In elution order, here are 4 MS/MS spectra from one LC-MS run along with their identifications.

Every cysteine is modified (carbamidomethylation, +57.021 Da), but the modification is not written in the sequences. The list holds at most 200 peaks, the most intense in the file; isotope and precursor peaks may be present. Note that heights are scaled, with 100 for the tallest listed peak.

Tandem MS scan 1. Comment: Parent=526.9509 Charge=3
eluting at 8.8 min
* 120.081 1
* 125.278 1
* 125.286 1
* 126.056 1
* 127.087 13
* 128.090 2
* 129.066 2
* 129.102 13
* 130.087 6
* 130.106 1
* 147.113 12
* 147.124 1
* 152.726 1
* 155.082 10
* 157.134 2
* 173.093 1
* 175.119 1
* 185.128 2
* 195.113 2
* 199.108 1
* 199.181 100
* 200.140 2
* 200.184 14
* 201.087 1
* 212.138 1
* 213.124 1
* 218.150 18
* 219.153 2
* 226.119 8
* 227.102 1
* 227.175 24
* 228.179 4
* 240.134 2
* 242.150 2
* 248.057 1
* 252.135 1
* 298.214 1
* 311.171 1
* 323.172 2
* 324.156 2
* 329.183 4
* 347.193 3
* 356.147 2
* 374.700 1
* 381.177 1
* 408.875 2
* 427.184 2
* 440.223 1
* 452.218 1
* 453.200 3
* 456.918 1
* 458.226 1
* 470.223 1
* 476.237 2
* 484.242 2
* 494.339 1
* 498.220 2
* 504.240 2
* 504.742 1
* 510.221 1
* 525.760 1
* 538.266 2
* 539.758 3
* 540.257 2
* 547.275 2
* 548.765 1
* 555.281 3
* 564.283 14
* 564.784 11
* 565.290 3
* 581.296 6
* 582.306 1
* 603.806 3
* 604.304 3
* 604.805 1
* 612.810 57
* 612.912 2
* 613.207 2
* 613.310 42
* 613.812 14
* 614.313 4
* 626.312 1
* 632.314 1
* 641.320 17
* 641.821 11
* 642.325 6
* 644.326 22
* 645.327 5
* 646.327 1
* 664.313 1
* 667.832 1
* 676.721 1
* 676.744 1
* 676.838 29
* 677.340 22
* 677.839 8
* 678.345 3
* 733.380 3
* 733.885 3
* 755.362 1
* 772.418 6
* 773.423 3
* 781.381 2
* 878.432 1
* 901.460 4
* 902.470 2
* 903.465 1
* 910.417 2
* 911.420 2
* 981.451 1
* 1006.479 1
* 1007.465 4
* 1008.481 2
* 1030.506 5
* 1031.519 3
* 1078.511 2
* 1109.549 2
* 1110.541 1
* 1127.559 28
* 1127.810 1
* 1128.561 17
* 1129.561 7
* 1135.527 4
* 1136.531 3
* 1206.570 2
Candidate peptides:
* LIAGPPEEKPAEEAK | almost certain
Mods: none; Chemical formula: C70H115N17O24; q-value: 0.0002; From protein: Myosin light chain alkali (A0A9E7YV02)
Annotated peaks:
mz,ion
127.087,int. GP-CO
128.090,int. GP-CO+i
129.066,int. AG
129.102,y1-H2O
130.087,y1-NH3
130.106,y1-H2O+i
147.113,y1
155.082,int. GP
157.134,int. IA-CO
173.093,int. AE-CO
185.128,int. IA
195.113,int. PP
199.108,int. PE-CO
199.181,a2
200.140,y2-H2O
200.184,a2+i
201.087,int. AE
218.150,y2
219.153,y2+i
226.119,int. AGP
227.102,int. PE
227.175,b2
228.179,b2+i
242.150,int. IAG
252.135,int. GPP
298.214,b3
323.172,int. AGPP
324.156,int. PPE
329.183,y3-H2O
347.193,y3
356.147,int. PEE
381.177,int. GPPE
427.184,int. PAEE
453.200,int. PPEE
458.226,y4-H2O
476.237,y4
484.242,int. PEEK
498.220,int. PAEEA
547.275,y5
555.281,y10-H2O^2
564.283,y10^2
564.784,y10^2+i
565.290,y10^2+2i
581.296,int. PPEEK
603.806,y11-H2O^2
604.304,y11-H2O^2+i
604.805,y11-H2O^2+2i
612.810,y11^2
613.310,y11^2+i
613.812,y11^2+2i
614.313,y11^2+3i
626.312,y6-H2O
632.314,y12-H2O^2
641.320,y12^2
641.821,y12^2+i
642.325,y12^2+2i
644.326,y6
645.327,y6+i
646.327,y6+2i
667.832,y13-H2O^2
676.838,y13^2
677.340,y13^2+i
677.839,y13^2+2i
678.345,int. PPEEKP
733.380,y14^2
733.885,y14^2+i
772.418,y7
773.423,y7+i
901.460,y8
902.470,y8+i
1030.506,y9
1031.519,y9+i
1109.549,y10-H2O
1127.559,y10
1128.561,y10+i
1129.561,y10+2i

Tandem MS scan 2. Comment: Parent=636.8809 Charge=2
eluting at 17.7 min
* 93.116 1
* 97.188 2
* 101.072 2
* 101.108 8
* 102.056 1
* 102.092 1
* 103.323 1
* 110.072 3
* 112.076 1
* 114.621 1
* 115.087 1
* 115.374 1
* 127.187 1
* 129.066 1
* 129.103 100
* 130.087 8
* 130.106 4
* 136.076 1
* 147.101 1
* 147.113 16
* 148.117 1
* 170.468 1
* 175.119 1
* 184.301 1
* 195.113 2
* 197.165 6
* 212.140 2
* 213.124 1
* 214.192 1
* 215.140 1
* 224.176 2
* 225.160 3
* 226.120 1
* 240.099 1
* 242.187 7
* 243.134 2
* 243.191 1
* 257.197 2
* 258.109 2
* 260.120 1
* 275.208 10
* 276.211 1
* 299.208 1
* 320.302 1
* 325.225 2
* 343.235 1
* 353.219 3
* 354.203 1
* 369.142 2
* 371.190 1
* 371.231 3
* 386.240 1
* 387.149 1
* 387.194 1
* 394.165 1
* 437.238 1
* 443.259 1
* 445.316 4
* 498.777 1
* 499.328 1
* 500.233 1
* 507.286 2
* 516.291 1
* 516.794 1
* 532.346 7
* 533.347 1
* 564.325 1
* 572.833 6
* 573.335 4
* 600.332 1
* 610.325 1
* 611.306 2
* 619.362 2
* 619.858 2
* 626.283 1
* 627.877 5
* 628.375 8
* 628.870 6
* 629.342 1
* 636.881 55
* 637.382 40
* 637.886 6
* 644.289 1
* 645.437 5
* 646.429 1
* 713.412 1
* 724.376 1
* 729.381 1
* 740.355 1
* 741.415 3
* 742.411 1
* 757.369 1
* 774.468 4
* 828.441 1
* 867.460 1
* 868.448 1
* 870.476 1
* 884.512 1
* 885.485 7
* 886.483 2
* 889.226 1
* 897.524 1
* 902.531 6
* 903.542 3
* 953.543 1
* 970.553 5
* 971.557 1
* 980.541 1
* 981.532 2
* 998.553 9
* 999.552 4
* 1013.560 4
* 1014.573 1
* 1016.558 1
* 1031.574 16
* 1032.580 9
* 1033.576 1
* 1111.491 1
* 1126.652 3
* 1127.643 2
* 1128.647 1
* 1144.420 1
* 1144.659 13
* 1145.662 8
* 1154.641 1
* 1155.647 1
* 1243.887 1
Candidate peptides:
* KLEQEISGLKK | almost certain
Mods: none; Chemical formula: C56H101N15O18; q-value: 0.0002; From protein: Myosin heavy chain isoform L (Mhc, A0A1B1NJ80)
Annotated peaks:
mz,ion
101.072,Q immonium
101.108,a1
102.056,E immonium
129.103,y1-H2O
130.087,y1-NH3
130.106,y1-H2O+i
147.113,y1
148.117,y1+i
214.192,a2
215.140,int. LE-CO
224.176,b2-H2O
225.160,b2-NH3
240.099,int. EQ-H2O
242.187,b2
243.134,int. LE
243.191,b2+i
257.197,y2-H2O
258.109,int. EQ
275.208,y2
276.211,y2+i
299.208,int. GLK
343.235,a3
353.219,b3-H2O
354.203,b3-NH3
369.142,int. EQE-H2O
371.190,int. LEQ
371.231,b3
386.240,int. SGLK
387.149,int. EQE
443.259,y8-NH3^2
445.316,y4
500.233,int. LEQE
507.286,y9-H2O^2
516.291,y9^2
516.794,y9^2+i
532.346,y5
533.347,y5+i
564.325,y10-NH3^2
572.833,y10^2
573.335,y10^2+i
610.325,b5-H2O
611.306,b5-NH3
627.877,p-H2O^2
628.375,p-H2O^2+i
636.881,p^2
637.382,p^2+i
637.886,p^2+2i
645.437,y6
741.415,b6
774.468,y7
828.441,b7
867.460,b8-H2O
868.448,b8-NH3
902.531,y8
903.542,y8+i
970.553,a9
971.557,a9+i
980.541,b9-H2O
981.532,b9-NH3
998.553,b9
999.552,b9+i
1013.560,y9-H2O
1031.574,y9
1032.580,y9+i
1033.576,y9+2i
1126.652,b10
1144.659,y10
1145.662,y10+i

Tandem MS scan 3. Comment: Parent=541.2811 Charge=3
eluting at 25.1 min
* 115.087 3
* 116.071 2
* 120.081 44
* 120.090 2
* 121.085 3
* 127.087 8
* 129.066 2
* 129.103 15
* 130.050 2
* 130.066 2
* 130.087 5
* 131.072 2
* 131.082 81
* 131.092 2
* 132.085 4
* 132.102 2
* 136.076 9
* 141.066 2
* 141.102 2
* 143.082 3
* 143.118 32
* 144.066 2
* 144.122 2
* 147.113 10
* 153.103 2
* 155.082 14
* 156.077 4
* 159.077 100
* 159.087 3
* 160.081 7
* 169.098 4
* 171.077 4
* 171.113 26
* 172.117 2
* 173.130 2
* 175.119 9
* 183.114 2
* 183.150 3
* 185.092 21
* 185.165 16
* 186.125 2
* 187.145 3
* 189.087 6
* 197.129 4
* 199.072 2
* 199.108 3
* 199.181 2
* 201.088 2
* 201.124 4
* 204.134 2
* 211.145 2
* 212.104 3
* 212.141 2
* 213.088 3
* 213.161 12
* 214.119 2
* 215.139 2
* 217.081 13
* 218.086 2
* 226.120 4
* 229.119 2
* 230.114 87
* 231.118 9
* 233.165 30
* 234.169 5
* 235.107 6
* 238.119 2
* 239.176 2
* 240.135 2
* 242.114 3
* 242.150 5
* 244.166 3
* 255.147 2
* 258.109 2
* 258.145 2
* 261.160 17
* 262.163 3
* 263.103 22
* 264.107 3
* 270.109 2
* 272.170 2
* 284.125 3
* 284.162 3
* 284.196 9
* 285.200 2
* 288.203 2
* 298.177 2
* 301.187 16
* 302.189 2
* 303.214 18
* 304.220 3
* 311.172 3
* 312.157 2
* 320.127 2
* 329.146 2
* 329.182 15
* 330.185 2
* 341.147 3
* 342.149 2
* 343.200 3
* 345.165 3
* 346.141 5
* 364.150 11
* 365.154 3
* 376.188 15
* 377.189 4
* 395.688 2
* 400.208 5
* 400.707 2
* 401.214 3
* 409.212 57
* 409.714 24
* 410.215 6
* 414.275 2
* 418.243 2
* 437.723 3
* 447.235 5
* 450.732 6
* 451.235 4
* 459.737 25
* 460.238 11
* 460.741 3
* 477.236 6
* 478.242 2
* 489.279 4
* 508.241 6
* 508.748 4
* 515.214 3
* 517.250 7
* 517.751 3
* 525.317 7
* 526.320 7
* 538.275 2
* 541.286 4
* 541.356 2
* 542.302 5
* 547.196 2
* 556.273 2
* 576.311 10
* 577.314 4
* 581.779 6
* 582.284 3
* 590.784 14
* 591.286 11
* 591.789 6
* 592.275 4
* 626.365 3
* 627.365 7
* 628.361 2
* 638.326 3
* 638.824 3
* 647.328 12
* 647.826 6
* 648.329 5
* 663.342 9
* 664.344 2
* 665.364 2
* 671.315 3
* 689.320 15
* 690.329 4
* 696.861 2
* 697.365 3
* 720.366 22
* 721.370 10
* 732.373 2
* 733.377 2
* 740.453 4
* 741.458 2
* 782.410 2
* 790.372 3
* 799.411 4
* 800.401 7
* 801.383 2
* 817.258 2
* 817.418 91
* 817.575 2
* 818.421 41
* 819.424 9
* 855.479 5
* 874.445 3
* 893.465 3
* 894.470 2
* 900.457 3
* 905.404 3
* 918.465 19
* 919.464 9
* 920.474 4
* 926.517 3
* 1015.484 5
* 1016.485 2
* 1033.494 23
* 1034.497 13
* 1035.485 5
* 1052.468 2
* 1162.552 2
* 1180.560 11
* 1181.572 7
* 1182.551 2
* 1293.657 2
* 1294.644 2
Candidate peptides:
* SAAVLFDTPGSSADRK | almost certain
Mods: none; Chemical formula: C69H112N20O25; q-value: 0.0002; From protein: Apolipophorins (Q9U943)
Annotated peaks:
mz,ion
115.087,int. AA-CO
120.081,F immonium
121.085,F immonium+i
127.087,int. PG-CO
129.103,y1-H2O
130.087,y1-NH3
131.082,a2
132.085,a2+i
141.066,b2-H2O
143.082,int. AA
143.118,int. AV-CO
144.122,int. AV-CO+i
147.113,y1
155.082,int. PG
159.077,b2
160.081,b2+i
171.113,int. AV
172.117,int. AV+i
185.165,int. VL-CO
189.087,int. DT-CO
199.072,int. DT-H2O
199.108,int. TP
212.104,b3-H2O
213.161,int. VL
217.081,int. DT
218.086,int. DT+i
230.114,b3
231.118,b3+i
233.165,int. LF-CO
234.169,int. LF-CO+i
235.107,int. FD-CO
242.114,int. PGS
242.150,int. AAV
261.160,int. LF
262.163,int. LF+i
263.103,int. FD
264.107,int. FD+i
284.196,int. AVL
285.200,int. AVL+i
301.187,a4
302.189,a4+i
303.214,y2
304.220,y2+i
311.172,b4-H2O
329.146,int. PGSS
329.182,b4
330.185,b4+i
346.141,int. FDT-H2O
364.150,int. FDT
365.154,int. FDT+i
376.188,int. LFD
377.189,int. LFD+i
400.208,y8-H2O^2
400.707,y8-H2O^2+i
409.212,y8^2
409.714,y8^2+i
410.215,y8^2+2i
418.243,y3
450.732,y9-H2O^2
451.235,y9-H2O^2+i
459.737,y9^2
460.238,y9^2+i
460.741,y9^2+2i
477.236,int. LFDT
478.242,int. LFDT+i
489.279,y4
508.241,y10-H2O^2
515.214,int. PGSSAD
517.250,y10^2
517.751,y10^2+i
576.311,y5
577.314,y5+i
581.779,y11-H2O^2
582.284,y11-H2O^2+i
590.784,y11^2
591.286,y11^2+i
591.789,y11^2+2i
638.326,y12-H2O^2
638.824,y12-H2O^2+i
647.328,y12^2
647.826,y12^2+i
648.329,y12^2+2i
663.342,y6
664.344,y6+i
696.861,y13^2
697.365,y13^2+i
720.366,y7
721.370,y7+i
732.373,y14^2
799.411,y8-H2O
817.418,y8
818.421,y8+i
819.424,y8+2i
900.457,y9-H2O
918.465,y9
919.464,y9+i
920.474,y9+2i
1015.484,y10-H2O
1016.485,y10-H2O+i
1033.494,y10
1034.497,y10+i
1162.552,y11-H2O
1180.560,y11
1181.572,y11+i
1293.657,y12

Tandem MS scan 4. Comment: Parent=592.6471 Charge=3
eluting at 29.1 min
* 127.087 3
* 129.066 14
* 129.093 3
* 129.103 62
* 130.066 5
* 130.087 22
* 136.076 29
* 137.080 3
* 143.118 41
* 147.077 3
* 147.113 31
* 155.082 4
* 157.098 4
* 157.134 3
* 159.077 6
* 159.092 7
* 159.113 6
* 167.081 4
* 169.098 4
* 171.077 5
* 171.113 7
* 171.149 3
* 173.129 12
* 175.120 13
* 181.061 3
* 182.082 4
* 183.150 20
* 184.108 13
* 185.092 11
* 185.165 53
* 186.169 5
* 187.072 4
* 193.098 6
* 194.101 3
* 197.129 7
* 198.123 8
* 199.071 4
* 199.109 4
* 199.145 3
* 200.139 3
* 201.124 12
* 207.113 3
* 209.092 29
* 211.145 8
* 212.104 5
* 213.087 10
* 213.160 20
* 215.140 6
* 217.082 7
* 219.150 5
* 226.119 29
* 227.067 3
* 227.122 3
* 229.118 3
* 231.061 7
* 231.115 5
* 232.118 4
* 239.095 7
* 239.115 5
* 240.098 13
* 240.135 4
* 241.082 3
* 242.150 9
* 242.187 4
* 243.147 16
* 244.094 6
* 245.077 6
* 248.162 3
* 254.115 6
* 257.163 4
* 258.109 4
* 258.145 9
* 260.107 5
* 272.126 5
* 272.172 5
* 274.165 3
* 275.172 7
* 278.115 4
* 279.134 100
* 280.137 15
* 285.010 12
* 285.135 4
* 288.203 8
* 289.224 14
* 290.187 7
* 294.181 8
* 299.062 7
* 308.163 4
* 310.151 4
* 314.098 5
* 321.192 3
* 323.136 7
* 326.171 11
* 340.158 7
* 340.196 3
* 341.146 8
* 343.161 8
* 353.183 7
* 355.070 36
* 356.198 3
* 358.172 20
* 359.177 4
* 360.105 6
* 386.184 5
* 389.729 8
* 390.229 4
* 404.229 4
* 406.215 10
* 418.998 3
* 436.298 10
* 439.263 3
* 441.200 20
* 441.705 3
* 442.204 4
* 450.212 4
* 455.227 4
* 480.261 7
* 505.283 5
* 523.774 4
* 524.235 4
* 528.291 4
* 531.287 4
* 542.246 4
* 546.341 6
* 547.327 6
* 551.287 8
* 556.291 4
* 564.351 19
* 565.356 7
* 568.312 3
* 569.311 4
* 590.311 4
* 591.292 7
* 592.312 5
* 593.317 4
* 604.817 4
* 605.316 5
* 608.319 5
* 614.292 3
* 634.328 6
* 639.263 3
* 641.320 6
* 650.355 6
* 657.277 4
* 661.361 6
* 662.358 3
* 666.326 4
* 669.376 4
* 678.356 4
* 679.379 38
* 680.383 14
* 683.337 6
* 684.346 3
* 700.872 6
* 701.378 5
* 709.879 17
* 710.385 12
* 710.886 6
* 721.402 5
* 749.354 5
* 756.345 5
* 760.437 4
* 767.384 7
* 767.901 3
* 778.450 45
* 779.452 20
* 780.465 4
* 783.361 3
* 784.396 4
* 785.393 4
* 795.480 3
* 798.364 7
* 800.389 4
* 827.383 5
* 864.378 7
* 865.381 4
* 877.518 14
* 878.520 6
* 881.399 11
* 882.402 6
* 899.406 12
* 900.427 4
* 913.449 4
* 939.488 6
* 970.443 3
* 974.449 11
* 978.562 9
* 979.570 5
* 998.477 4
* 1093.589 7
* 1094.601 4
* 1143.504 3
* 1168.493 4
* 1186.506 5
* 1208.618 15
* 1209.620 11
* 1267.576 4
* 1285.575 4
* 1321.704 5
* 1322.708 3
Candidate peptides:
* EPDITLDDVVYRNVK | highly likely
Mods: none; Chemical formula: C78H126N20O27; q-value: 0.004; From protein: Supervillin (GEV33_010094, A0A8J6HE27)
Annotated peaks:
mz,ion
129.103,y1-H2O
130.087,y1-NH3
136.076,Y immonium
137.080,Y immonium+i
147.113,y1
199.109,a2
209.092,b2-H2O
340.196,y5^2
389.729,y6^2
390.229,y6^2+i
439.263,y7^2
661.361,y11^2
679.379,y5
680.383,y5+i
778.450,y6
779.452,y6+i
877.518,y7
878.520,y7+i
881.399,b8-H2O
882.402,b8-H2O+i
899.406,b8
998.477,b9
1321.704,y11
1322.708,y11+i

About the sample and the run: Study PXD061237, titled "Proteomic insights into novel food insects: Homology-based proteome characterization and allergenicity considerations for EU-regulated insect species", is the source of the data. Protein digestion was performed with trypsin. The experiment used Q Exactive HF as its mass spectrometer.